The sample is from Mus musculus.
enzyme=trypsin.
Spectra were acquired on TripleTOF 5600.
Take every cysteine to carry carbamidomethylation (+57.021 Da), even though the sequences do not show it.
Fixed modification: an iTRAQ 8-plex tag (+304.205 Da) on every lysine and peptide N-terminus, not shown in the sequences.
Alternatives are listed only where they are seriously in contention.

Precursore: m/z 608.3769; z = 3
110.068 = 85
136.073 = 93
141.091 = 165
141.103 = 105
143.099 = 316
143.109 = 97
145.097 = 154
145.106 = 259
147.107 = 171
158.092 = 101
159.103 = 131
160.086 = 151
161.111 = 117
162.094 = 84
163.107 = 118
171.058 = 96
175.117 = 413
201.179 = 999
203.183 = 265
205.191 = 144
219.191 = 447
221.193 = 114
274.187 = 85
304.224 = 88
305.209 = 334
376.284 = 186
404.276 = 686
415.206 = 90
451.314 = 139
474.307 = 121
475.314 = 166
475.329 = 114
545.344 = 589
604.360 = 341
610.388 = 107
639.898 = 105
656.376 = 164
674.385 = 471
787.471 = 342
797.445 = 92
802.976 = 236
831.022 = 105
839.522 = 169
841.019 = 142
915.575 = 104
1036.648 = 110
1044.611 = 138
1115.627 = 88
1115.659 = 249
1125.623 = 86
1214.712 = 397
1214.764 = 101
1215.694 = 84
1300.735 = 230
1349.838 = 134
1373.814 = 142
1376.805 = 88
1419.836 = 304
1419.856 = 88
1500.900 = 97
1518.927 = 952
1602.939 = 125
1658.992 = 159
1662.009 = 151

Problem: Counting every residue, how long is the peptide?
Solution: Number of residues: 11.

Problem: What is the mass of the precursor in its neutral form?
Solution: Applying (m/z − 1.00728) × 3 yields 1822.109 Da.

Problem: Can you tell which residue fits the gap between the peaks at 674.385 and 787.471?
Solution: Delta = 113.086; match: leucine or isoleucine (L/I) (residue mass 113.084).

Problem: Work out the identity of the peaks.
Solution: {"y1-NH3": 158.092, "y1": 175.117, "y2": 274.187, "a1": 376.284, "b1": 404.276, "y4": 474.307, "b2": 475.314, "y5": 545.344, "b3": 604.360, "y8^2": 610.388, "b6^2": 639.898, "y6-H2O": 656.376, "y6": 674.385, "y7": 787.471, "b4": 1036.648, "b7": 1349.838, "y10": 1419.856}

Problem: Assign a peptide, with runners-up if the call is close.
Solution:
* VAEKLEALSVR 0.99

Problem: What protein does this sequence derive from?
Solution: Ran-specific GTPase-activating protein (Ranbp1, P34022), residues 179 to 189.

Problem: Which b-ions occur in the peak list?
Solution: b1, b2, b3, b4, b6 and b7.